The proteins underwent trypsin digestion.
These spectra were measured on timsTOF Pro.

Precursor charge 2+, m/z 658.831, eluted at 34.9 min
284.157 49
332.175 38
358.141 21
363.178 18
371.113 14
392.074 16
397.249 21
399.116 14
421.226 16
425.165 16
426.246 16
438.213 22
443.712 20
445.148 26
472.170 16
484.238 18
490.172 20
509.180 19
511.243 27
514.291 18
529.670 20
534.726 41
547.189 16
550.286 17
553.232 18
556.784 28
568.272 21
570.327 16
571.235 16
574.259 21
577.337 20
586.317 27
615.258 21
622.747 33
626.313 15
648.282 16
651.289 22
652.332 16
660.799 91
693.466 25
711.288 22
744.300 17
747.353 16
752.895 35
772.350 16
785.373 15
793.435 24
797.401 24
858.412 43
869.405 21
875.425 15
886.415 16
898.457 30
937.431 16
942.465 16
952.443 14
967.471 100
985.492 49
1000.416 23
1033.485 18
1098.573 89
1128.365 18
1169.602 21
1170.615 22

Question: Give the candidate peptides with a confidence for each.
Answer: SPVITDGDTVLAE
Confidence in the match: firm, 99%
Competing matches: none in contention

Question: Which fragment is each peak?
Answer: 967.471 b10-H2O, 1098.573 b11, 985.492 b10, 284.157 b3, 1170.615 b12 M+1, 397.249 b4, 1169.602 b12, 1033.485 y10, 514.291 y5-H2O, 652.332 b7-H2O, 886.415 b9, 785.373 b8

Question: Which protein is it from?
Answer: glutathione transferase (CCNA_02936, A0A0H3CAC6), residues 53 to 65.

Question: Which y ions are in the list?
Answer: y10.